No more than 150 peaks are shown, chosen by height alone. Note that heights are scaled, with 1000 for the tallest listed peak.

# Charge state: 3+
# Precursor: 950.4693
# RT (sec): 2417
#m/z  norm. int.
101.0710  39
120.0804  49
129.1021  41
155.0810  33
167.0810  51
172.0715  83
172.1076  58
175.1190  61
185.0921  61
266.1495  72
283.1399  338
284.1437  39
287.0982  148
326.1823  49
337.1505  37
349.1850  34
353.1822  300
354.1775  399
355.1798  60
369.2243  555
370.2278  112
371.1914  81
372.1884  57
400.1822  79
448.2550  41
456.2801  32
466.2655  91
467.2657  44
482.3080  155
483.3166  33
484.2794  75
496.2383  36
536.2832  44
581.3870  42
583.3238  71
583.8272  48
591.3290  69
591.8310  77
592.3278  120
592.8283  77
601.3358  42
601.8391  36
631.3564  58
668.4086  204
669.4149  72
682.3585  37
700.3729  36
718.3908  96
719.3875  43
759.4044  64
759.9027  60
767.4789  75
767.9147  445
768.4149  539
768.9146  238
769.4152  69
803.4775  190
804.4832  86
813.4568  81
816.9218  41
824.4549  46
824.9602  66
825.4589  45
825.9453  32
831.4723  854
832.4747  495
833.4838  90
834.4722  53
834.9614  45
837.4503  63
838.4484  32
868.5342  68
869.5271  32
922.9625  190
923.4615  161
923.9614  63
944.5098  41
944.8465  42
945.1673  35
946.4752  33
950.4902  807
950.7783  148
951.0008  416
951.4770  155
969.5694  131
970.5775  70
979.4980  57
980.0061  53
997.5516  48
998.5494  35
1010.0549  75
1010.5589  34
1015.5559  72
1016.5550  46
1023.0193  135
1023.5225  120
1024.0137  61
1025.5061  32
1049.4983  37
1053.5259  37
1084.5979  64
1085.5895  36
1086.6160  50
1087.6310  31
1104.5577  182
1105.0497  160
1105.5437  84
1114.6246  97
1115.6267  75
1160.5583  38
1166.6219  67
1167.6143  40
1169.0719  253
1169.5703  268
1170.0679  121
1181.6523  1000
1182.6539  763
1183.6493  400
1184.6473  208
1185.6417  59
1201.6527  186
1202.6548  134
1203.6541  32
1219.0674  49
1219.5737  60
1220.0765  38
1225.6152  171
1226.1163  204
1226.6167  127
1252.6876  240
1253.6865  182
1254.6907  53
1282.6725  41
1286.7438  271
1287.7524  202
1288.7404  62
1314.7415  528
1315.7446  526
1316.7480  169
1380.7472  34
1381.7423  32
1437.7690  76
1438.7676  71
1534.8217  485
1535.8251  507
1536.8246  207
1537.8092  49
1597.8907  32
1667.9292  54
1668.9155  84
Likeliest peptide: NGDIIEYSIPDRTLNVCLSEEEIAR (good)
Chemical formula: C121H197N33O44S; Theoretical neutral mass: 2848.3913 Da; Mass error: -1.8 ppm; Measured neutral mass: 2848.386 Da; Order not fixed by the main ion series: N1-G2, P10-D11, R12-V16, L18-A24
What each peak is: 172.0715: b2; 175.1190: y1; 287.0982: b3; 372.1884: a4; 400.1822: b4; 496.2383: b5-NH3; 816.9218: y14^2+; 922.9625: y16^2+; 923.4615: y16^2+ isotope; 923.9614: y16^2+ 2nd isotope; 946.4752: y8; 979.4980: y17^2+; 980.0061: y17^2+ isotope; 1023.0193: y18^2+; 1023.5225: y18^2+ isotope; 1049.4983: y9; 1104.5577: y19^2+; 1105.0497: y19^2+ isotope; 1105.5437: y19^2+ 2nd isotope; 1160.5583: y20-NH3^2+; 1169.0719: y20^2+; 1169.5703: y20^2+ isotope; 1170.0679: y20^2+ 2nd isotope; 1225.6152: y21^2+; 1226.1163: y21^2+ isotope; 1226.6167: y21^2+ 2nd isotope
Likely also present: LRDVFSIPSVSLPGQAPDTTVSVLPPR, charge 3, m/z 950.19; its peaks: 369.2243: y3; 482.3080: y4; 631.3564: b5; 668.4086: y6; 718.3908: b6; 767.4789: y7; 831.4723: b7; 969.5694: y9; 1015.5559: b9; 1084.5979: y10; 1114.6246: b10; 1181.6523: y11; 1201.6527: b11; 1252.6876: y12; 1314.7415: b12; 1380.7472: y13; 1437.7690: y14; 1534.8217: y15

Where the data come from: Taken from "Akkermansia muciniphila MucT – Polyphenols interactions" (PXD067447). Species sampled: Akkermansia muciniphila ATCC BAA-835. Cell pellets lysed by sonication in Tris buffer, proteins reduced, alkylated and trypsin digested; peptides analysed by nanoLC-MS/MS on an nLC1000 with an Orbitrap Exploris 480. Sample details: strain: MucT (ATCC BAA-835); material: cells; medium: basal medium; treatment: vehicle control; time: 21 h. Proteins were digested with trypsin. MS instrument: Orbitrap Exploris 480 | fragmentation: HCD.